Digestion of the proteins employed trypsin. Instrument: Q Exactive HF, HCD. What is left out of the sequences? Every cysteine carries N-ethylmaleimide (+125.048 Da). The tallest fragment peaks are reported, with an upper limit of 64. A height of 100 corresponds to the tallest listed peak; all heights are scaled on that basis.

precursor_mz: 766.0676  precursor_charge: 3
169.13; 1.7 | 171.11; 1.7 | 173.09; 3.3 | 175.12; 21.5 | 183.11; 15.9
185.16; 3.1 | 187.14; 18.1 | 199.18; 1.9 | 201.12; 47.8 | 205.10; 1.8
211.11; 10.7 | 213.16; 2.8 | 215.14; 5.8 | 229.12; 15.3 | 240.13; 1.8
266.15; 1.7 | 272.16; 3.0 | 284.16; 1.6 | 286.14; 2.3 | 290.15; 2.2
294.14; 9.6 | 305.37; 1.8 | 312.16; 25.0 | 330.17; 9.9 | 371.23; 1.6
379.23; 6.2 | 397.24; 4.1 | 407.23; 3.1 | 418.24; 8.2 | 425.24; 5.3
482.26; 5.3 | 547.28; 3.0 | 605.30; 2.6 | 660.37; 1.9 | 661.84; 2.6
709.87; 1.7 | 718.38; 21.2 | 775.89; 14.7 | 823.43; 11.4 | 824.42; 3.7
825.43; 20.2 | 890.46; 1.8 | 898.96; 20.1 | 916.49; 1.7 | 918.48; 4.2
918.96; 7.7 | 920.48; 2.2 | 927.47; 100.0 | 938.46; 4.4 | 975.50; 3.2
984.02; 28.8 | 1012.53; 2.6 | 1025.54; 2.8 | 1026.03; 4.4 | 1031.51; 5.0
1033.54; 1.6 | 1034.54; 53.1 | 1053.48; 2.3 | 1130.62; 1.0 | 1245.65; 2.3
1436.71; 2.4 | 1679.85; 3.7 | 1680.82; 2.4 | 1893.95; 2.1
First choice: EVTLGFVDLLRDDYIEKDR (confident)
Modified residues: none; Molecular formula: C102H162N26O34; Theoretical neutral mass: 2295.1747 Da; Precursor error: +2.7 ppm; Matched intensity: 84%; Bonds covered: 17 of 18; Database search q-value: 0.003; Precursor neutral mass: 2295.181 Da
Ions assigned: 171.11 is int. LG | 175.12 is y1 | 187.14 is int. TL-CO | 201.12 is a2 | 205.10 is int. GF | 211.11 is b2-H2O | 215.14 is int. TL | 229.12 is b2 | 272.16 is int. TLG | 290.15 is y2 | 312.16 is b3-H2O | 330.17 is b3 | 371.23 is int. IEK | 418.24 is y3 | 425.24 is b4-H2O | 482.26 is b5-H2O | 547.28 is y4 | 605.30 is y9++ | 660.37 is y5 | 661.84 is y10++ | 709.87 is y11-NH3++ | 718.38 is y11++ | 775.89 is y12++ | 823.43 is y6 | 825.43 is y13++ | 898.96 is y14++ | 918.48 is y15-H2O++ | 918.96 is y15-NH3++ | 927.47 is y15++ | 938.46 is y7 | 975.50 is y16-NH3++ | 984.02 is y16++ | 1025.54 is y17-H2O++ | 1026.03 is y17-NH3++ | 1034.54 is y17++ | 1053.48 is y8